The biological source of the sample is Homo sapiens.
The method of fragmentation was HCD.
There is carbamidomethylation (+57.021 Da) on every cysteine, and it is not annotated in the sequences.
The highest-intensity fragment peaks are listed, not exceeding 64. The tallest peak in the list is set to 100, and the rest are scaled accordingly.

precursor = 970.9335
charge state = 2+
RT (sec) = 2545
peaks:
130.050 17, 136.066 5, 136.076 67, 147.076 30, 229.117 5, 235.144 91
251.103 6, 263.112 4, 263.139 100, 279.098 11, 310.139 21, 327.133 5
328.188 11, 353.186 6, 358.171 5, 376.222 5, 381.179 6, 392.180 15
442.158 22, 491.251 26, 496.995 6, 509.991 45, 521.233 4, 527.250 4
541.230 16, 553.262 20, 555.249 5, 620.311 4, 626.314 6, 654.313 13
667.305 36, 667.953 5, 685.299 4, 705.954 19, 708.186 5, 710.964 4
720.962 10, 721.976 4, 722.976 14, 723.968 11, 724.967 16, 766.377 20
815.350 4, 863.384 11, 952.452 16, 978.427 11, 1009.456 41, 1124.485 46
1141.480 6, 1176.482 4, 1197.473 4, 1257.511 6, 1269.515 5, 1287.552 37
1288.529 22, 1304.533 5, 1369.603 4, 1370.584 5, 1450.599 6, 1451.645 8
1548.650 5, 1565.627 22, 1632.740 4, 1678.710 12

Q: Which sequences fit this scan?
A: YVIDYYDGGEVNKDYQ (almost certain, 99%)

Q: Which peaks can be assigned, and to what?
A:
b2 263.139
a2 235.144
immonium Y 136.076
y10 1124.485
y9 1009.456
y11 1287.552
y5 667.305
y1 147.076
b4 491.251
int DYY 442.158
y13 1565.627
y2 310.139
y6 766.377
y4 553.262
y1-NH3 130.050
int IDY 392.180
b5 654.313
y14 1678.710
int DY 279.098
int VID 328.188
int DY-CO 251.103
y12 1450.599
a5 626.314
int IDYY 555.249
b12-H2O 1370.584
int ID 229.117
b3 376.222
int YY 327.133
int NKD 358.171
int NKDY 521.233

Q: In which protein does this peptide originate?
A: Holocytochrome c-type synthase (HCCS, P53701), residues 224 to 239.

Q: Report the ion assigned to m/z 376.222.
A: Ion b3 is the peak at m/z 376.222: the first 3 residues (YVI), charge 1+.